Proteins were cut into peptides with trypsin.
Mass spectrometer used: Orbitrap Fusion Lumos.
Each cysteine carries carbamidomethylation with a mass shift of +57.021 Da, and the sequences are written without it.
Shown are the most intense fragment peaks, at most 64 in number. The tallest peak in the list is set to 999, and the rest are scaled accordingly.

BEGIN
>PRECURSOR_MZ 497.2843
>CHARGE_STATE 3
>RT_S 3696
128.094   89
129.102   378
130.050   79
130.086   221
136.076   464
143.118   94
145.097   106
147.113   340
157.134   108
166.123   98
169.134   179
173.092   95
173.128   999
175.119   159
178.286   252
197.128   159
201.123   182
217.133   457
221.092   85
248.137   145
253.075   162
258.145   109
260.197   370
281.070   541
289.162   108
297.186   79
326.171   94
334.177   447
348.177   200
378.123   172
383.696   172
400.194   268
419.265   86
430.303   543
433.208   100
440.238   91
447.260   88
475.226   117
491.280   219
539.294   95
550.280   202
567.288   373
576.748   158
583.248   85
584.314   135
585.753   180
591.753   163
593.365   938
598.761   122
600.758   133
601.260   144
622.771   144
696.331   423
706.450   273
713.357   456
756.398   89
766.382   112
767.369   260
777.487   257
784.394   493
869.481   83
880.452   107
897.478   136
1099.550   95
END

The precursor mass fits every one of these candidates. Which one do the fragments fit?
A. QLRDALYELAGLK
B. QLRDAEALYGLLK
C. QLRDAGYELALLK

Answer: B, QLRDAEALYGLLK. How many b and y ions match? 3 for A, 11 for B and 3 for C.

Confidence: almost certain
Fragment ions: {"129.10": "y1-18", "130.09": "y1-17", "136.08": "imm Y", "147.11": "y1", "221.09": "internal-YG", "248.14": "b4-18(2+)", "260.20": "y2", "297.19": "y5(2+)", "334.18": "internal-LYG", "348.18": "b6-18(2+)", "383.70": "b7-18(2+)", "430.30": "y4", "440.24": "b8-18(2+)", "447.26": "internal-LYGL", "491.28": "precursor-18(3+)", "550.28": "b10-18(2+)", "567.29": "b5-17", "584.31": "b5", "593.37": "y5", "696.33": "b6-17", "706.45": "y6", "713.36": "b6", "756.40": "a7", "766.38": "b7-18", "767.37": "b7-17", "777.49": "y7", "784.39": "b7", "869.48": "a8", "880.45": "b8-17", "897.48": "b8", "1099.55": "b10-18"}